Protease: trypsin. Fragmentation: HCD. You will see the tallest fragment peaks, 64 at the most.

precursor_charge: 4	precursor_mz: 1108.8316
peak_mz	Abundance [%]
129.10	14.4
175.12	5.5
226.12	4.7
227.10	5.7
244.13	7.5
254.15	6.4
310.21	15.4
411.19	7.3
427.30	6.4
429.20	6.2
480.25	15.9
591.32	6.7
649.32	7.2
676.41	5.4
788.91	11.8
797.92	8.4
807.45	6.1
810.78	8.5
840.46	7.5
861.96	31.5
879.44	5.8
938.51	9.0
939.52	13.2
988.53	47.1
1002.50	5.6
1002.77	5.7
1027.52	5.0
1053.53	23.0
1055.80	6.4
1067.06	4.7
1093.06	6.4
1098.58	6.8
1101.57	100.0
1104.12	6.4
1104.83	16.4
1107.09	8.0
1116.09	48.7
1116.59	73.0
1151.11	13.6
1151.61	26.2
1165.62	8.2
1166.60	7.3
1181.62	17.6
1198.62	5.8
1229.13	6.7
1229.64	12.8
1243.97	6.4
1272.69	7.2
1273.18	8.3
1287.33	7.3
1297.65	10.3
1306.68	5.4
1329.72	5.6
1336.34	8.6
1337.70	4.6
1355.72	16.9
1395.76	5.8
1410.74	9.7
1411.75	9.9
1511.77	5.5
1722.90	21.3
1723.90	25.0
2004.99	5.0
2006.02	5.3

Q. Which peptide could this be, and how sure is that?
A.
* LTLVFEHVDQDLTTYLDKVPEPGVPTETIKDMMFQLLR (confidence 99%)

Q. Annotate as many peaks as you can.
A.
* 175.12 = y1
* 227.10 = internal PE
* 244.13 = internal DK
* 254.15 = internal PGV
* 310.21 = b3-H2O
* 427.30 = b4
* 429.20 = internal PTET
* 480.25 = internal PEPGV
* 591.32 = y9 2+
* 649.32 = b11 2+
* 676.41 = y5
* 797.92 = b14-H2O 2+
* 807.45 = y6
* 840.46 = b7
* 861.96 = y14 2+
* 879.44 = b15-H2O 2+
* 938.51 = y7
* 939.52 = b8
* 988.53 = y17 2+
* 1002.50 = b17 2+
* 1053.53 = y8
* 1093.06 = y19-NH3 2+
* 1101.57 = y19 2+
* 1107.09 = b19-H2O 2+
* 1116.09 = b19 2+
* 1116.59 = b19 2+ isotope
* 1151.11 = y20 2+
* 1151.61 = y20 2+ isotope
* 1165.62 = b31 3+
* 1181.62 = y9
* 1229.13 = b21 2+
* 1229.64 = b21 2+ isotope
* 1243.97 = y32 3+
* 1272.69 = y22 2+
* 1297.65 = b11
* 1355.72 = b24 2+
* 1395.76 = y11
* 1410.74 = b12
* 1411.75 = b12 isotope
* 1511.77 = b13
* 1722.90 = y14
* 1723.90 = y14 isotope